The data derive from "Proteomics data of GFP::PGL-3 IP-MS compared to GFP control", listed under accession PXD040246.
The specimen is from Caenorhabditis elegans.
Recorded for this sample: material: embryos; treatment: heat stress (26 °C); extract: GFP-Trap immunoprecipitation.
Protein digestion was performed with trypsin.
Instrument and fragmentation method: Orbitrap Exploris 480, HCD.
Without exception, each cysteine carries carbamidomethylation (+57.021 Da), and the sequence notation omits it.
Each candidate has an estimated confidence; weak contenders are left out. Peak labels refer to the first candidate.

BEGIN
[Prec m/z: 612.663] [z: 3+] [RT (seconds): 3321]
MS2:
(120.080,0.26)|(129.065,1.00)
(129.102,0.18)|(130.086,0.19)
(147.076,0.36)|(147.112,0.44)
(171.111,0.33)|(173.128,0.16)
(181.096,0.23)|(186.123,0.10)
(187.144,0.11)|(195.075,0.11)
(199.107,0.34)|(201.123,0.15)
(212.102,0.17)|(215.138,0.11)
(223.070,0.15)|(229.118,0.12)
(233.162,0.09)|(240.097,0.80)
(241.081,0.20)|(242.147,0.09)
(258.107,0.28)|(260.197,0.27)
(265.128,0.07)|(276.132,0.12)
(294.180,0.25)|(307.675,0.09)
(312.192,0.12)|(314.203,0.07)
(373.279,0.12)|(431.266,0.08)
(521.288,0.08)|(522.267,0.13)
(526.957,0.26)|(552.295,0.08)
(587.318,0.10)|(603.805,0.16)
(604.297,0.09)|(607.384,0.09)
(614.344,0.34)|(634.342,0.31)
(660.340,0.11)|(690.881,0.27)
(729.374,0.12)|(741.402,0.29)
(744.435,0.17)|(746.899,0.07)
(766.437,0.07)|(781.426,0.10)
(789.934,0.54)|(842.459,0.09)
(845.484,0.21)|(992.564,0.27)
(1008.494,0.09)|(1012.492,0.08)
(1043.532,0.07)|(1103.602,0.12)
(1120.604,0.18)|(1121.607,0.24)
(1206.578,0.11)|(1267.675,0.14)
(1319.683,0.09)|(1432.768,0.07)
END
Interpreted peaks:
147.112 y1 +K
260.197 y2 +I
373.279 y3 +L
187.144 y3^2
607.384 y5 +AY
744.435 y6 +H
845.484 y7 +T
1120.604 y9 +QF
1267.675 y10 +F
634.342 y10^2
690.881 y11^2 +L
741.402 y12^2 +T
789.934 y13^2 +P
526.957 y13^3
258.107 b2 +EQ
129.102 y1-H2O
130.086 y1-NH3
552.295 y9-NH3^2
781.426 y13-NH3^2
240.097 b2-H2O
241.081 b2-NH3
171.111 internal-PT-CO
181.096 internal-PT-H2O
199.107 internal-PT
215.138 internal-TL
276.132 internal-FQ
294.180 internal-PTL-H2O
312.192 internal-PTL
587.318 internal-PTLFQ
120.080 imm(F)
1121.607 y9 iso1
Rank 1: EQPTLFQFTHAYLIK
Conf.: almost certain
Formula: C88H130N20O23 | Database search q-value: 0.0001 | Species: Caenorhabditis elegans | Precursor neutral mass: 1834.967 Da